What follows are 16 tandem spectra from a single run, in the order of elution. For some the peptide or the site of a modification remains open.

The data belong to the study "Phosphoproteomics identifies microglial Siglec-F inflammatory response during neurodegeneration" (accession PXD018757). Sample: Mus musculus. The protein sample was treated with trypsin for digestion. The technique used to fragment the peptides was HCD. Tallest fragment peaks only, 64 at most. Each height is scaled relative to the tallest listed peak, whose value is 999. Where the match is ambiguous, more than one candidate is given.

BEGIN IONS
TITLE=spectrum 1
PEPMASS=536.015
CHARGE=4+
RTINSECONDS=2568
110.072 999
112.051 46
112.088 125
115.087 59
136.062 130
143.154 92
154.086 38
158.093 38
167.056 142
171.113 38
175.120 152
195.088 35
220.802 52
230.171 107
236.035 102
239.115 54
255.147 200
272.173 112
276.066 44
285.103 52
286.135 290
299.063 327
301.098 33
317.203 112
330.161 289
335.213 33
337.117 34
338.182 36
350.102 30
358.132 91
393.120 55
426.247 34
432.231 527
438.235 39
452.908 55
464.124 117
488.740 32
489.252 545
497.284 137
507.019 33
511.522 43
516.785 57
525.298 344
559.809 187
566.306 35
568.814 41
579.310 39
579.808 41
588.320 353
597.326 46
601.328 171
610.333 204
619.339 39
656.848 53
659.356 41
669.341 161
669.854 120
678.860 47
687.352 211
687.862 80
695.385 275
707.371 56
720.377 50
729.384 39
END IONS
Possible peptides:
* (+229.16)-SN(+0.98)GPT(+79.97)HTSPTRPTPQPR	0.90
Molecular formula: C84[13C]4H143N27[15N]O32P | Calculated mass: 2140.0265 Da
Fragment matches: 175.120 = y1+; 272.173 = y2+; 497.284 = y4+; 695.385 = y6+; 426.247 = y7++; 525.298 = y9++; 568.814 = y10++; 619.339 = y11++; 687.862 = y12++; 317.203 = b1+; 432.231 = b2+; 489.252 = b3+; 158.093 = y1-NH3+; 255.147 = y2-NH3+; 516.785 = y9-NH3++; 559.809 = y10-H2O++; 610.333 = y11-H2O++; 678.860 = y12-H2O++; 729.384 = y13-H3PO4++; 669.341 = b5-H3PO4+; 511.522 = p-H3PO4++++; 239.115 = int. HT; 110.072 = imm. H; 112.088 = imm. R-NH3; 230.171 = cleaved tag

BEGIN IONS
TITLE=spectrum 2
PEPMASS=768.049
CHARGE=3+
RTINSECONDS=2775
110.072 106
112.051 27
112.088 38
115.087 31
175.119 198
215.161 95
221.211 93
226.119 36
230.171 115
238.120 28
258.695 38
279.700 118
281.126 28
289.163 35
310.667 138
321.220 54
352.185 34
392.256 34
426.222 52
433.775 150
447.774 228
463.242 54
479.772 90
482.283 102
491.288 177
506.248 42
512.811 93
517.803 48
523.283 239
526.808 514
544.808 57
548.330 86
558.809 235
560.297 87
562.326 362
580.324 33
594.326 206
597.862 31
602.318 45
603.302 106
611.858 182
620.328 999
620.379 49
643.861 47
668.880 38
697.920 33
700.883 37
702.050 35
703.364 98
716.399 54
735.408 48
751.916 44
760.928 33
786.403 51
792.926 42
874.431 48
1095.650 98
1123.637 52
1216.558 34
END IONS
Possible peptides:
* (+229.16)-RLSM(+15.99)PQSAAVNTT(+79.97)PPHNR	0.99
Molecular formula: C90[13C]4H158N30[15N]O32PS | Calculated mass: 2301.1252 Da | Cleavage: one end was not made by the enzyme
Fragment matches: 175.119 = y1+; 289.163 = y2+; 426.222 = y3+; 620.328 = y5+; 310.667 = y5++; 479.772 = b6++; 558.809 = b8++; 594.326 = b9++; 643.861 = b10++; 700.883 = b11++; 506.248 = y4-NH3+; 603.302 = y5-NH3+; 703.364 = y6-H3PO4+; 352.185 = y6-H3PO4++; 716.399 = b4-NH3+; 792.926 = b13-H3PO4++; 226.119 = int. PQ; 110.072 = imm. H; 112.088 = imm. R-NH3; 230.171 = cleaved tag

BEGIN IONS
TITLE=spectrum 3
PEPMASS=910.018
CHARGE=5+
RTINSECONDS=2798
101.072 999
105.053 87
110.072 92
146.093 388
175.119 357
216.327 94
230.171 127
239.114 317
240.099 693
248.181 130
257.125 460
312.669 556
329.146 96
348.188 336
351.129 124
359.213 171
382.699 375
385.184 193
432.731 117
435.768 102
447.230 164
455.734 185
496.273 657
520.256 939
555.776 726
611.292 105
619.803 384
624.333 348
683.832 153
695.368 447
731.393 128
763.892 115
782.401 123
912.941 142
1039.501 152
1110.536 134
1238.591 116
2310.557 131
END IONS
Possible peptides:
* (+229.16)-EHQASQEAQQQQQQQGLSDQDS(+79.97)PDEK(+229.16)ERSPEM(+15.99)HR as its M+2 isotope	0.50
* (+229.16)-EHQASQEAQQQQQQQGLSDQDSPDEK(+229.16)ERS(+79.97)PEM(+15.99)HR as its M+2 isotope	0.35
The doubt is over which residue is modified.
Fragment matches (best match): 175.119 = y1+; 359.213 = b1+; 496.273 = b2+; 624.333 = b3+; 312.669 = b3++; 695.368 = b4+; 348.188 = b4++; 782.401 = b5+; 455.734 = b6++; 1039.501 = b7+; 520.256 = b7++; 1110.536 = b8+; 555.776 = b8++; 1238.591 = b9+; 619.803 = b9++; 683.832 = b10++; 912.941 = y13-H3PO4++; 382.699 = b5-H2O++; 611.292 = b9-NH3++; 257.125 = int. QQ; 329.146 = int. QEA; 385.184 = int. QQQ; 101.072 = imm. Q; 110.072 = imm. H; 230.171 = cleaved tag

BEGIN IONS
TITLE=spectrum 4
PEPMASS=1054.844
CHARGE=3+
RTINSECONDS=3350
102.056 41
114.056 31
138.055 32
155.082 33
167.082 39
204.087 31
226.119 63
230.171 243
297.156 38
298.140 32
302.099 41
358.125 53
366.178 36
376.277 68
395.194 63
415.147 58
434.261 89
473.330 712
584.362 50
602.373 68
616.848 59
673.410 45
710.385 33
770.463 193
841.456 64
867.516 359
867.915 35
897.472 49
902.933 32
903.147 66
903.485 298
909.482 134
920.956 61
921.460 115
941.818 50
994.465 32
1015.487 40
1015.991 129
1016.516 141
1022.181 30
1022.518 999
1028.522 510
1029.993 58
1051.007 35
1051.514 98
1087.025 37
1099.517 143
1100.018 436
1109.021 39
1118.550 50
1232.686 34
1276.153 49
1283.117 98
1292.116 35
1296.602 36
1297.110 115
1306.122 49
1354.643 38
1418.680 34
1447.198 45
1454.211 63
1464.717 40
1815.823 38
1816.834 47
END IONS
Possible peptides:
* (+229.16)-LAQDFM(+15.99)AQC(+57.02)MRDSS(+79.97)PATRPAPEK(+229.16) as its M+1 isotope	0.20
* (+229.16)-LAQDFM(+15.99)AQC(+57.02)MRDS(+79.97)SPATRPAPEK(+229.16) as its M+1 isotope	0.20
* (+229.16)-LAQDFM(+15.99)AQC(+57.02)MRDSSPAT(+79.97)RPAPEK(+229.16) as its M+1 isotope	0.15
The doubt is over which residue is modified.
Fragment matches (best match): 376.277 = y1+; 602.373 = y3+; 673.410 = y4+; 770.463 = y5+; 1022.518 = b7+; 584.362 = y3-H2O+; 298.140 = int. APE; 395.194 = int. PAPE; 102.056 = imm. E; 230.171 = cleaved tag

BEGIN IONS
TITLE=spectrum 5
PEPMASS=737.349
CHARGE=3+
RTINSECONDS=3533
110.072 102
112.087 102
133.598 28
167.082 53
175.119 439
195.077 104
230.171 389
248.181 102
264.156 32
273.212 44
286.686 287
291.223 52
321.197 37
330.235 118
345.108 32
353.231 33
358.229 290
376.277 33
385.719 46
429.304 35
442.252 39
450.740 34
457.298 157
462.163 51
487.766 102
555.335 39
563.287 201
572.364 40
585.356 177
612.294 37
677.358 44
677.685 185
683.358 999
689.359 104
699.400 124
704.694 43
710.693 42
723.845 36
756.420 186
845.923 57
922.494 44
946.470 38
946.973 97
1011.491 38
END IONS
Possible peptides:
* (+229.16)-QVQNGPS(+79.97)PEEM(+15.99)DIQRR as its M+1 isotope	0.99
Molecular formula: C84[13C]4H147N27[15N]O34PS | Calculated mass: 2208.0197 Da
Fragment matches: 175.119 = y1+; 572.364 = y4+; 286.686 = y4++; 358.229 = b1+; 457.298 = b2+; 585.356 = b3+; 699.400 = b4+; 756.420 = b5+; 442.252 = y3-NH3+; 555.335 = y4-NH3+; 922.494 = b7-H3PO4+; 330.235 = a1+; 429.304 = a2+; 112.087 = imm. R-NH3; 230.171 = cleaved tag

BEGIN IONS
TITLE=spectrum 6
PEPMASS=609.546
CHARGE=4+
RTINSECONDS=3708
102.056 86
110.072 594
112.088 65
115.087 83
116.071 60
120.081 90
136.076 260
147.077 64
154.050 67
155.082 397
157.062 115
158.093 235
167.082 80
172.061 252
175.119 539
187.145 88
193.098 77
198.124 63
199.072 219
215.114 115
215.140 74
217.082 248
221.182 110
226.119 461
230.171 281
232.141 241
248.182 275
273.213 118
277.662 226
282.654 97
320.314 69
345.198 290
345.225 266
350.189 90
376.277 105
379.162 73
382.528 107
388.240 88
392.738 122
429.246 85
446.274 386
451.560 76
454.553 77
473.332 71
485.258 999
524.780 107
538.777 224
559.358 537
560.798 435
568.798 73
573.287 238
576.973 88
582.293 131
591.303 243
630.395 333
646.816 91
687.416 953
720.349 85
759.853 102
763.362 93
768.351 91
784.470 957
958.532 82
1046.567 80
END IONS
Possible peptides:
* (+229.16)-DAS(+79.97)PGRGSHSQSSSPGALTLGR as its M+1 isotope	0.95
Molecular formula: C93[13C]4H162N32[15N]O38P | Calculated mass: 2433.1601 Da
Fragment matches: 175.119 = y1+; 232.141 = y2+; 345.225 = y3+; 446.274 = y4+; 559.358 = y5+; 630.395 = y6+; 687.416 = y7+; 784.470 = y8+; 392.738 = y8++; 958.532 = y10+; 345.198 = b1+; 158.093 = y1-NH3+; 215.114 = y2-NH3+; 429.246 = y4-NH3+; 485.258 = b3-H3PO4+; 538.777 = b9-H3PO4++; 582.293 = b10-H3PO4++; 388.240 = a2+; 155.082 = int. PG; 187.145 = int. LT-CO; 215.140 = int. LT; 226.119 = int. PGA; 110.072 = imm. H; 112.088 = imm. R-NH3; 230.171 = cleaved tag

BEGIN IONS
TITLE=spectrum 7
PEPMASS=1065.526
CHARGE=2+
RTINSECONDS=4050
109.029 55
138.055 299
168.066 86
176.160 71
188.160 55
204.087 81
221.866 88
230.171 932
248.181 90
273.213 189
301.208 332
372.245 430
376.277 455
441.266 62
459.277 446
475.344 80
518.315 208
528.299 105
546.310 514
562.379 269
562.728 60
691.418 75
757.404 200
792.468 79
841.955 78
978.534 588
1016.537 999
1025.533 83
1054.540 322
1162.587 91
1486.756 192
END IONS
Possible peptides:
* (+229.16)-AASSPNLS(+79.97)N(+0.98)GETESVK(+229.16)	0.90
Molecular formula: C80[13C]8H147N20[15N]2O36P | Calculated mass: 2129.0295 Da
Fragment matches: 376.277 = y1+; 475.344 = y2+; 562.379 = y3+; 691.418 = y4+; 792.468 = y5+; 978.534 = y7+; 301.208 = b1+; 372.245 = b2+; 459.277 = b3+; 546.310 = b4+; 757.404 = b6+; 1162.587 = y9-H3PO4+; 1486.756 = y12-H3PO4+; 441.266 = b3-H2O+; 528.299 = b4-H2O+; 1054.540 = b9-H3PO4+; 273.213 = a1+; 518.315 = a4+; 1016.537 = p-H3PO4++; 230.171 = cleaved tag

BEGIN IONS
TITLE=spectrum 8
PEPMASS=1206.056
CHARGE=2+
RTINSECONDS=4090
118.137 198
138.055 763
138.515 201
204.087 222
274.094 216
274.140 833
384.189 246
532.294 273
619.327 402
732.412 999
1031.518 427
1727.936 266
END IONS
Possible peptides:
* (+229.16)-SSQSLPSDSS(+79.97)PQLQQEQPTG as its M+1 isotope	0.80
* (+229.16)-SSQSLPSDS(+79.97)SPQLQQEQPTG as its M+1 isotope	0.10
The doubt is over which residue is modified.
Fragment matches (best match): 274.140 = y3+; 532.294 = b3+; 619.327 = b4+; 732.412 = b5+; 1031.518 = b8+; 384.189 = y4-H2O+

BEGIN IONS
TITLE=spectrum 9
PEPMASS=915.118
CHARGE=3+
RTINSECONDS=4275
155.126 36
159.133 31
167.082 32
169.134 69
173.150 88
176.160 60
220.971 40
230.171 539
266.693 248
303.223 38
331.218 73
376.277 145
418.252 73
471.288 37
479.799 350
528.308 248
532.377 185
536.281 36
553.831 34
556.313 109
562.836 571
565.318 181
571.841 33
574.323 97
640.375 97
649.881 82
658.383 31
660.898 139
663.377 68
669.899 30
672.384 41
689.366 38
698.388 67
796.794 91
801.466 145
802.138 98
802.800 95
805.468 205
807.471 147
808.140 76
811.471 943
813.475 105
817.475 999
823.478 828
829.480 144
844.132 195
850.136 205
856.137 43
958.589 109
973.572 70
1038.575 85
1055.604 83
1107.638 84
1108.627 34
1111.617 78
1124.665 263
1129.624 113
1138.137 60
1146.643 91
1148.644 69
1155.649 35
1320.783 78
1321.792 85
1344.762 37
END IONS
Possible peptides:
* (+229.16)-TSS(+79.97)K(+229.16)ESS(+79.97)PVPS(+79.97)PTLDRK(+229.16)	0.75
* (+229.16)-TSS(+79.97)K(+229.16)ES(+79.97)SPVPS(+79.97)PTLDRK(+229.16)	0.10
* (+229.16)-TS(+79.97)SK(+229.16)ESS(+79.97)PVPS(+79.97)PTLDRK(+229.16)	0.05
* (+229.16)-TSSK(+229.16)ES(+79.97)S(+79.97)PVPS(+79.97)PTLDRK(+229.16)	0.05
The doubt is over which residue is modified.
Fragment matches (best match): 376.277 = y1+; 532.377 = y2+; 266.693 = y2++; 958.589 = y6+; 479.799 = y6++; 331.218 = b1+; 418.252 = b2+; 536.281 = b5++; 471.288 = y6-NH3++; 1124.665 = y8-H3PO4+; 562.836 = y8-H3PO4++; 1320.783 = y10-H3PO4+; 660.898 = y10-H3PO4++; 973.572 = b5-H3PO4+; 303.223 = a1+; 230.171 = cleaved tag; 1321.792 = y10-H3PO4+ 13C

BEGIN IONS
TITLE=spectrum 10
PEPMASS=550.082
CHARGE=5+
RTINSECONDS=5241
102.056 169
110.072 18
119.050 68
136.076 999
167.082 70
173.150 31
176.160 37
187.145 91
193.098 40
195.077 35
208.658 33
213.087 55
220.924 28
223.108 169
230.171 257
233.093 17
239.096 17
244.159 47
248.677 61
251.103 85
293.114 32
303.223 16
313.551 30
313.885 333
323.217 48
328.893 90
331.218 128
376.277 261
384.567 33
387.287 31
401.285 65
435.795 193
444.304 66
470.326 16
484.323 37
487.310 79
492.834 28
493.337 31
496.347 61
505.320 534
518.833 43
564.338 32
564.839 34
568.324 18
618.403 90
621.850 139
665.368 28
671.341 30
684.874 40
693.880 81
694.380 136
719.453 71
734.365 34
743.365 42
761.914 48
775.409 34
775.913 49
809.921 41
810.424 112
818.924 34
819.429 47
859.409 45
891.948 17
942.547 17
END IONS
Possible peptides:
* (+229.16)-TIK(+229.16)S(+79.97)PC(+57.02)DSGYSYETIEK(+229.16) as its M+1 isotope	0.99
Molecular formula: C109[13C]12H193N23[15N]3O41PS | Calculated mass: 2744.3589 Da
Fragment matches: 376.277 = y1+; 505.320 = y2+; 618.403 = y3+; 719.453 = y4+; 331.218 = b1+; 444.304 = b2+; 401.285 = b3++; 487.310 = y2-H2O+; 244.159 = y2-H2O++; 435.795 = b4-H3PO4++; 484.323 = b5-H3PO4++; 564.338 = b6-H3PO4++; 621.850 = b7-H3PO4++; 665.368 = b8-H3PO4++; 693.880 = b9-H3PO4++; 775.409 = b10-H3PO4++; 818.924 = b11-H3PO4++; 859.409 = b11-NH3++; 303.223 = a1+; 223.108 = int. YS-CO; 233.093 = int. YS-H2O; 251.103 = int. YS; 293.114 = int. YE; 102.056 = imm. E; 136.076 = imm. Y; 230.171 = cleaved tag; 564.839 = b6-H3PO4++ 13C; 694.380 = b9-H3PO4++ 13C; 775.913 = b10-H3PO4++ 13C; 819.429 = b11-H3PO4++ 13C

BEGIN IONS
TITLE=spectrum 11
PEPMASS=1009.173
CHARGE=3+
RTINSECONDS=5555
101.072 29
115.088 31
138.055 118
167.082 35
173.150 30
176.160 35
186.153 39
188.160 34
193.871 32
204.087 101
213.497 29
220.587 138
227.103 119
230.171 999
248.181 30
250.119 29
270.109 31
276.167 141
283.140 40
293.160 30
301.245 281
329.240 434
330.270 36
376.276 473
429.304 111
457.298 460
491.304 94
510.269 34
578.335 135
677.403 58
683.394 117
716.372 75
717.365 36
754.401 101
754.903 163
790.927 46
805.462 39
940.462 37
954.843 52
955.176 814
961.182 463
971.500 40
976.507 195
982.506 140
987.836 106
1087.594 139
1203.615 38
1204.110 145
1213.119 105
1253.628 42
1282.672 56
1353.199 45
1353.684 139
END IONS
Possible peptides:
* (+229.16)-VQPEIEELDRS(+79.97)PSM(+15.99)PGQQVSDK(+229.16) as its M+2 isotope	0.95
Molecular formula: C119[13C]8H210N31[15N]2O47PS | Calculated mass: 3022.4724 Da
Fragment matches: 376.276 = y1+; 491.304 = y2+; 578.335 = y3+; 677.403 = y4+; 805.462 = y5+; 1087.594 = y8+; 329.240 = b1+; 457.298 = b2+; 683.394 = b4+; 1282.672 = b9+; 754.401 = b11-H3PO4++; 301.245 = a1+; 429.304 = a2+; 283.140 = int. PGQ; 510.269 = int. PGQQV; 101.072 = imm. Q; 230.171 = cleaved tag; 754.903 = b11-H3PO4++ 13C

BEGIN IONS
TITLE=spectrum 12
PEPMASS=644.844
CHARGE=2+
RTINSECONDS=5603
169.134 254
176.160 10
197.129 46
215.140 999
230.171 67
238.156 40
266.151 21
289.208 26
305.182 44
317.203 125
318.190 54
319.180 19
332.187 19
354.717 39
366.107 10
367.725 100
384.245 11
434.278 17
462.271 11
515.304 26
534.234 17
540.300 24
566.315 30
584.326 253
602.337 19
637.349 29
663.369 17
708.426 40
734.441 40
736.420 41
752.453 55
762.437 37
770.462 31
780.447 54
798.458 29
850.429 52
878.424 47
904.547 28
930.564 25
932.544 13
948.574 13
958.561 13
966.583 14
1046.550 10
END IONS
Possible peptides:
* (+229.16)-SPTS(+79.97)PVPVPV	0.99
Molecular formula: C53[13C]4H95N11[15N]O19P | Calculated mass: 1287.6679 Da | Cleavage: one end was not made by the enzyme
Fragment matches: 215.140 = y2+; 317.203 = b1+; 515.304 = b3+; 878.424 = b6+; 197.129 = y2-H2O+; 584.326 = b4-H3PO4+; 780.447 = b6-H3PO4+; 289.208 = a1+; 850.429 = a6+; 366.107 = int. PTS(+79.97); 230.171 = cleaved tag

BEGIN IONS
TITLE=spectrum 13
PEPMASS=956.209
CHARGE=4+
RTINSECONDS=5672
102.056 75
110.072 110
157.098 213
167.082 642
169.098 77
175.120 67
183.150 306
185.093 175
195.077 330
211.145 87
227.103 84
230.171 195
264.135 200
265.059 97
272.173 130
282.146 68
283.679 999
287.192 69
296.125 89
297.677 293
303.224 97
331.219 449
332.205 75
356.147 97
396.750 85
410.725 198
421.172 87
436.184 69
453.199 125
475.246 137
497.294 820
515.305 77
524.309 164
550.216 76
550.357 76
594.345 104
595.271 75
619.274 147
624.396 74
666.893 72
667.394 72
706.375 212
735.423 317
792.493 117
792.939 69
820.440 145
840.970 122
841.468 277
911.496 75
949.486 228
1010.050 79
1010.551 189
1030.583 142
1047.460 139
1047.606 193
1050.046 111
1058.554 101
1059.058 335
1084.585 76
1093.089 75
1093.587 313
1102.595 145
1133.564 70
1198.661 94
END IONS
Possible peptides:
* (+229.16)-TPS(+79.97)PPEEPSPLPS(+79.97)PTAS(+79.97)PNHTLAPASPAPVRPR	0.65
* (+229.16)-TPS(+79.97)PPEEPS(+79.97)PLPSPTAS(+79.97)PNHTLAPASPAPVRPR	0.10
* (+229.16)-TPS(+79.97)PPEEPSPLPS(+79.97)PT(+79.97)ASPNHTLAPASPAPVRPR	0.10
The doubt is over which residue is modified.
Fragment matches (best match): 175.120 = y1+; 272.173 = y2+; 624.396 = y5+; 792.493 = y7+; 396.750 = y7++; 1047.606 = y10+; 524.309 = y10++; 666.893 = y13++; 735.423 = y14++; 840.970 = y16++; 331.219 = b1+; 595.271 = b3+; 1047.460 = b7+; 1030.583 = y10-NH3+; 515.305 = y10-H2O++; 1010.050 = y20-H3PO4++; 497.294 = b3-H3PO4+; 594.345 = b4-H3PO4+; 820.440 = b6-H3PO4+; 949.486 = b7-H3PO4+; 1133.564 = b9-H3PO4+; 303.224 = a1+; 264.135 = int. PSP-H2O; 282.146 = int. PSP; 356.147 = int. PEE; 453.199 = int. PPEE; 102.056 = imm. E; 110.072 = imm. H; 230.171 = cleaved tag; 667.394 = y13++ 13C; 1010.551 = y20-H3PO4++ 13C

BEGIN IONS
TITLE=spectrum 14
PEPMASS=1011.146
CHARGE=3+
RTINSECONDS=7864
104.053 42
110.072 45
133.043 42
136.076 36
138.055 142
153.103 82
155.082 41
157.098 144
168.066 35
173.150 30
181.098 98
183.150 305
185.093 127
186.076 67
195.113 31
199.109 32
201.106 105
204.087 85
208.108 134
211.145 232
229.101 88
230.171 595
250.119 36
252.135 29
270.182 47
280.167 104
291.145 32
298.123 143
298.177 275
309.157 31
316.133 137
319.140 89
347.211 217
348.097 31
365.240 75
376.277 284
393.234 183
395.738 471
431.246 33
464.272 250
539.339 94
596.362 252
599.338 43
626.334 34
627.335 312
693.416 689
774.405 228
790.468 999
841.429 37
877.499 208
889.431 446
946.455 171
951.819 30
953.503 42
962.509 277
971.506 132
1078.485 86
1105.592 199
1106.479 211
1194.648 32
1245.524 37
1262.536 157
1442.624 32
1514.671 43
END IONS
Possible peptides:
* (+229.16)-YAYFN(+0.98)GC(+57.02)S(+79.97)SPTAPLSPMSPPGYK(+229.16)	0.90
Molecular formula: C129[13C]8H202N27[15N]2O42PS2 | Calculated mass: 3030.3950 Da
Fragment matches: 376.277 = y1+; 539.339 = y2+; 596.362 = y3+; 693.416 = y4+; 347.211 = y4++; 790.468 = y5+; 395.738 = y5++; 877.499 = y6+; 1105.592 = y8+; 393.234 = b1+; 464.272 = b2+; 627.335 = b3+; 774.405 = b4+; 889.431 = b5+; 946.455 = b6+; 1106.479 = b7+; 1262.536 = b9-H3PO4+; 365.240 = a1+; 599.338 = a3+; 1078.485 = a7+; 155.082 = int. PG; 157.098 = int. SP-CO; 181.098 = int. PT-H2O; 183.150 = int. PL-CO; 185.093 = int. SP; 195.113 = int. PP; 199.109 = int. PT; 201.106 = int. PM-CO; 211.145 = int. PL; 229.101 = int. PM; 252.135 = int. PPG; 280.167 = int. PLS-H2O; 298.123 = int. SPM-H2O; 298.177 = int. PLS; 316.133 = int. SPM; 104.053 = imm. M; 133.043 = imm. C(cam); 136.076 = imm. Y; 230.171 = cleaved tag

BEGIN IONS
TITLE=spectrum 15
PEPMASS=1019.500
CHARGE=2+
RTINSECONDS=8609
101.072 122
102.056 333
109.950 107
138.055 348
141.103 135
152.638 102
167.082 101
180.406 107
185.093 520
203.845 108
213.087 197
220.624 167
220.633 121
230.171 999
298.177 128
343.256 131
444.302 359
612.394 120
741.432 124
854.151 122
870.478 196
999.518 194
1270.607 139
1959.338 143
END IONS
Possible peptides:
* (+229.16)-LTPAEEESNSLQLLS(+79.97)P as its M+1 isotope	0.90
Molecular formula: C82[13C]4H143N19[15N]O34P | Calculated mass: 2035.9918 Da
Fragment matches: 343.256 = b1+; 444.302 = b2+; 612.394 = b4+; 741.432 = b5+; 870.478 = b6+; 999.518 = b7+; 185.093 = y2-H3PO4+; 298.177 = y3-H3PO4+; 1270.607 = b10-NH3+; 101.072 = imm. Q; 102.056 = imm. E; 230.171 = cleaved tag

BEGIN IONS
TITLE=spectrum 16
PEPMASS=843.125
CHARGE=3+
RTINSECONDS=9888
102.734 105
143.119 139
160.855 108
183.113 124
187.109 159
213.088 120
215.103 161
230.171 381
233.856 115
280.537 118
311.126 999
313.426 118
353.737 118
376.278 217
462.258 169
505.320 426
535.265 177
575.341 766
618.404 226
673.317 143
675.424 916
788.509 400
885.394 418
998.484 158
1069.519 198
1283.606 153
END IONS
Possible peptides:
* (+229.16)-YS(+79.97)IPDLAVDVEQVIGLEK(+229.16) as its M+1 isotope	0.98
Molecular formula: C106[13C]8H187N22[15N]2O37P | Calculated mass: 2525.3436 Da
Fragment matches: 376.278 = y1+; 505.320 = y2+; 618.404 = y3+; 675.424 = y4+; 788.509 = y5+; 673.317 = b3+; 885.394 = b5+; 998.484 = b6+; 1069.519 = b7+; 1283.606 = b9+; 462.258 = b2-H3PO4+; 575.341 = b3-H3PO4+; 187.109 = int. VD-CO; 213.088 = int. PD; 215.103 = int. VD; 230.171 = cleaved tag